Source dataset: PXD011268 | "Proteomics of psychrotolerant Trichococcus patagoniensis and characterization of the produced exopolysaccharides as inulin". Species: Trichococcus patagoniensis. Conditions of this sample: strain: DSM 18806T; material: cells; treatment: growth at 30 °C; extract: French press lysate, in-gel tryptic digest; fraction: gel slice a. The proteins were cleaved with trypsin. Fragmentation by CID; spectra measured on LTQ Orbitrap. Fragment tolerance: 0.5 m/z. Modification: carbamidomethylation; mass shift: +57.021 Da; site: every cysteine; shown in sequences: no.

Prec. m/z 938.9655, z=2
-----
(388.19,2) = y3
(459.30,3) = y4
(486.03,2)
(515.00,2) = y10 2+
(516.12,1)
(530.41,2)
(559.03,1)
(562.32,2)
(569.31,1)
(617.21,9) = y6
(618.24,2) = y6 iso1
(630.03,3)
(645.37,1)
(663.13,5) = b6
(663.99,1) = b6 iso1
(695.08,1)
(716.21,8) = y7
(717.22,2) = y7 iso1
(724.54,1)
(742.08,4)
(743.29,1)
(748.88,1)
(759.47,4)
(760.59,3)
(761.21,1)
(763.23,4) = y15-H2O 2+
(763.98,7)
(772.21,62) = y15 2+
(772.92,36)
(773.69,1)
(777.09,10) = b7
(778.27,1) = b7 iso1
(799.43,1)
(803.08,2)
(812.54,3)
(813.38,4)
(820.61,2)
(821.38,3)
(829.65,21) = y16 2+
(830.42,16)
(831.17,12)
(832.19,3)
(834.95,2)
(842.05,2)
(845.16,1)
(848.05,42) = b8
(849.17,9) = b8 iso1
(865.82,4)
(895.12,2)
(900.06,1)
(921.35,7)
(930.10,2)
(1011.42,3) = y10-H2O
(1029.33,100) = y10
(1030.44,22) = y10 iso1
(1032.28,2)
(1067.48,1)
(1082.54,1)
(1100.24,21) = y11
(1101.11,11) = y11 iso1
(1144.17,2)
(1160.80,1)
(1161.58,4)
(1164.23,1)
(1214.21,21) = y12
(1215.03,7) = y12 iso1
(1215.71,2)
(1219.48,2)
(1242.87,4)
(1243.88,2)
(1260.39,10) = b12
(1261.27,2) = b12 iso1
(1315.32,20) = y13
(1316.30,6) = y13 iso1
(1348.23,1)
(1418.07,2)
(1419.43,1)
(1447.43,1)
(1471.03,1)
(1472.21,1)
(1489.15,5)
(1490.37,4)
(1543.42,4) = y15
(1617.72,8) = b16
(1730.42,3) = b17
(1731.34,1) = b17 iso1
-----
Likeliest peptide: AFDPMTNAPSEVSAAQLK
Match confidence: 99%
Elemental formula: C81H129N21O28S
Monoisotopic mass: 1875.9037 Da
Error: +6.8 ppm
Backbone bonds with an ion: 12 of 17
From protein: Aspartate--tRNA ligase (aspS, A0A2T5IKC0)
Residues: 561-578
Organism: Trichococcus patagoniensis
Measured neutral mass: 1875.916 Da